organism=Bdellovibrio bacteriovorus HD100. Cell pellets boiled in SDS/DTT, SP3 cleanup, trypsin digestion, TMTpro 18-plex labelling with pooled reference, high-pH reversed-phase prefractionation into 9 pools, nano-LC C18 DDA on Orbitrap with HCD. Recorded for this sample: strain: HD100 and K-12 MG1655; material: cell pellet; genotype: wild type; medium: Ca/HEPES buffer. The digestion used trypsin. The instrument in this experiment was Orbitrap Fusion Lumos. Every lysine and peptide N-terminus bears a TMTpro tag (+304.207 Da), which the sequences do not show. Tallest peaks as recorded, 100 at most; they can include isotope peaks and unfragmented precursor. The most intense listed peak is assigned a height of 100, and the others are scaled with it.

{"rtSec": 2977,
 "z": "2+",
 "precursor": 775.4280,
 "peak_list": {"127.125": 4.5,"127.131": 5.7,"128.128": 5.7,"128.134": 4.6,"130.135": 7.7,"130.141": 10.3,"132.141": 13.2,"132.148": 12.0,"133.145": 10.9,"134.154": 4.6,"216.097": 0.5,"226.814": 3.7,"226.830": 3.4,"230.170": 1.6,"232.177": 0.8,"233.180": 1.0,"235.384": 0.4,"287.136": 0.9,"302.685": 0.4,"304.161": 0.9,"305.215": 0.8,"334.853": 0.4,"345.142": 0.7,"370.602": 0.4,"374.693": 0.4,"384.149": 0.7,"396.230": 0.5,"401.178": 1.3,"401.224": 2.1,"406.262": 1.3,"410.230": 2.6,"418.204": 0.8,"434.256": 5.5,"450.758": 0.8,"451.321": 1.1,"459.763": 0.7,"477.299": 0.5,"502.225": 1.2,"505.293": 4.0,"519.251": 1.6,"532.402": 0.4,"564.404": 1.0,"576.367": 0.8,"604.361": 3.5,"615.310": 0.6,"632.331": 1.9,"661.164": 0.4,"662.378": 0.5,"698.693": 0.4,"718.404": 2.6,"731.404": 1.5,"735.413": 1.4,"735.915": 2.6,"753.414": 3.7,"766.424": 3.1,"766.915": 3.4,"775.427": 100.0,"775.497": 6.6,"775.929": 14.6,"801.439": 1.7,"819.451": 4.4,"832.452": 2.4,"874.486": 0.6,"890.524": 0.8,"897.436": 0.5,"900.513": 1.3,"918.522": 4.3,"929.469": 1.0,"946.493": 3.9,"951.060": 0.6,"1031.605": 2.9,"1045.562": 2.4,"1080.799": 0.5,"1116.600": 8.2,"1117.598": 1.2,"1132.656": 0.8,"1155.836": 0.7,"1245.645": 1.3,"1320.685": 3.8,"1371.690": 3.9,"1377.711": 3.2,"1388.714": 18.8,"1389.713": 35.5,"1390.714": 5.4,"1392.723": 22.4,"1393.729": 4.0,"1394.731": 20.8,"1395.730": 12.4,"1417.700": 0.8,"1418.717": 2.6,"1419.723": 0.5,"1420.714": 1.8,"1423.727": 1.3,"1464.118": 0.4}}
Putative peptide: EAVNTVITNER 99%
PTMs: only the fixed ones; Formula: C59[13C]7H113N17[15N]2O23; Theoretical neutral mass: 1548.8432 Da; Share of listed intensity explained: 60%; From protein: Sensory/regulatory protein RpfC (Bd3430, Q6MHV5); Location: 156-166
Matched peaks:
| m/z | ion |
|---|---|
| 127.125 | tag reporter |
| 127.131 | tag reporter |
| 128.128 | tag reporter |
| 128.134 | tag reporter |
| 130.135 | tag reporter |
| 130.141 | tag reporter |
| 132.141 | tag reporter |
| 132.148 | tag reporter |
| 133.145 | tag reporter |
| 134.154 | tag reporter |
| 287.136 | y2-NH3 |
| 304.161 | y2 |
| 305.215 | cleaved tag |
| 345.142 | internal TNE |
| 401.178 | y3-NH3 |
| 406.262 | a1 |
| 418.204 | y3 |
| 434.256 | b1 |
| 477.299 | a2 |
| 502.225 | y4-NH3 |
| 505.293 | b2 |
| 519.251 | y4 |
| 576.367 | a3 |
| 604.361 | b3 |
| 615.310 | y5-NH3 |
| 632.331 | y5 |
| 718.404 | b4 |
| 731.404 | y6 |
| 766.424 | precursor-H2O++ |
| 766.915 | precursor-NH3++ |
| 775.427 | precursor++ |
| 775.929 | precursor++ isotope |
| 801.439 | b5-H2O |
| 819.451 | b5 |
| 832.452 | y7 |
| 890.524 | a6 |
| 900.513 | b6-H2O |
| 918.522 | b6 |
| 929.469 | y8-NH3 |
| 946.493 | y8 |
| 1031.605 | b7 |
| 1045.562 | y9 |
| 1116.600 | y10 |
| 1117.598 | y10 isotope |
| 1132.656 | b8 |